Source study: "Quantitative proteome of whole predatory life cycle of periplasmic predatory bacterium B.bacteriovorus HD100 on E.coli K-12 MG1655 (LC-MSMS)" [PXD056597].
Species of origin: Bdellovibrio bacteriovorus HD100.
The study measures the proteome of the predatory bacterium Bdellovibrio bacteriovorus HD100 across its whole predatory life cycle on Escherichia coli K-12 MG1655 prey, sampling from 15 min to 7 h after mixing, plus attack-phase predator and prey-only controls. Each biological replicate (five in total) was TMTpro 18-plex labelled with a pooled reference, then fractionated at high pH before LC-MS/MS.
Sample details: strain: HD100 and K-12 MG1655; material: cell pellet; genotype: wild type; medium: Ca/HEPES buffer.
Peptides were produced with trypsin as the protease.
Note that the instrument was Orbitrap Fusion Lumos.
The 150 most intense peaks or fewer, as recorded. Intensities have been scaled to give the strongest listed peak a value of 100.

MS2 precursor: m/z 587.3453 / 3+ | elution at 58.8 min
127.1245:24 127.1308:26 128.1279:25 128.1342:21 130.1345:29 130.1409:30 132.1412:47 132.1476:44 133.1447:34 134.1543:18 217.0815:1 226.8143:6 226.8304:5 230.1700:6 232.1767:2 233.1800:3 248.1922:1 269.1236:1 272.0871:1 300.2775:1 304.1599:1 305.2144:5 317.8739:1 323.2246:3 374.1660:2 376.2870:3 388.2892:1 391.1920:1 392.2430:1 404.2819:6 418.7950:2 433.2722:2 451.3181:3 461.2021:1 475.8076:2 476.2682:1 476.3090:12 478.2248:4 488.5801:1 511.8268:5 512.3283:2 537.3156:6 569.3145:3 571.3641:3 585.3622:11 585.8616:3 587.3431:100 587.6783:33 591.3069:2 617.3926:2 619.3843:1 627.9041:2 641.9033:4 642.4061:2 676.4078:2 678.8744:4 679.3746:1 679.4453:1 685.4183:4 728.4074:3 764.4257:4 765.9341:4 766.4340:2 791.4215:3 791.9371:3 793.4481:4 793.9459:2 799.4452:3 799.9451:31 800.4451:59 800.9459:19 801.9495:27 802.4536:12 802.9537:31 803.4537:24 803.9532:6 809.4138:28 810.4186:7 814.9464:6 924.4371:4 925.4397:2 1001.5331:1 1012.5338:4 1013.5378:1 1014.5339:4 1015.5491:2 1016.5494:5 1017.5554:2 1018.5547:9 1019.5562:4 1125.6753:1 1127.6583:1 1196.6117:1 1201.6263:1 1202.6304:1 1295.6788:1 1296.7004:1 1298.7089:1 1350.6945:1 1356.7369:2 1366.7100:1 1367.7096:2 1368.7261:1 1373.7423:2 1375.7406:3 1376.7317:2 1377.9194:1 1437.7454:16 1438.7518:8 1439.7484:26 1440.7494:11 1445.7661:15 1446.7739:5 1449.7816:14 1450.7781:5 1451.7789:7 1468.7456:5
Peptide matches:
#1 [TMTpro]-VK[TMTpro]DAFLSSER 0.99
Modifications: a TMTpro tag on the N-terminus and a TMTpro tag on K2 | Molecular formula: C66[13C]14H132N16[15N]4O23 | Calculated monoisotopic mass: 1759.0125 Da | Protein match: Uncharacterized protein (Bd0133, Q6MRF4) | Observed mass: 1759.014 Da
Fragment matches:
304.1599 → y2 +ER
391.1920 → y3 +S
478.2248 → y4 +S
591.3069 → y5 +L
809.4138 → y7 +AF
924.4371 → y8 +D
1356.7369 → y9 +K[TMTpro]
678.8744 → y9++
404.2819 → b1 +[TMTpro]-V
418.7950 → b2++ +K[TMTpro]
476.3090 → b3++ +D
511.8268 → b4++ +A
585.3622 → b5++ +F
641.9033 → b6++ +L
685.4183 → b7++ +S
793.4481 → b9++ +SE
374.1660 → y3-NH3
461.2021 → y4-NH3
676.4078 → b7-H2O++
376.2870 → a1
587.3431 → precursor+++
305.2144 → tag ion
127.1245 → tag reporter
127.1308 → tag reporter
128.1279 → tag reporter
128.1342 → tag reporter
130.1345 → tag reporter
130.1409 → tag reporter
132.1412 → tag reporter
132.1476 → tag reporter
133.1447 → tag reporter
134.1543 → tag reporter
512.3283 → b4++ iso1
585.8616 → b5++ iso1
587.6783 → precursor+++ iso1
642.4061 → b6++ iso1
679.3746 → y9++ iso1
793.9459 → b9++ iso1
810.4186 → y7 iso1
925.4397 → y8 iso1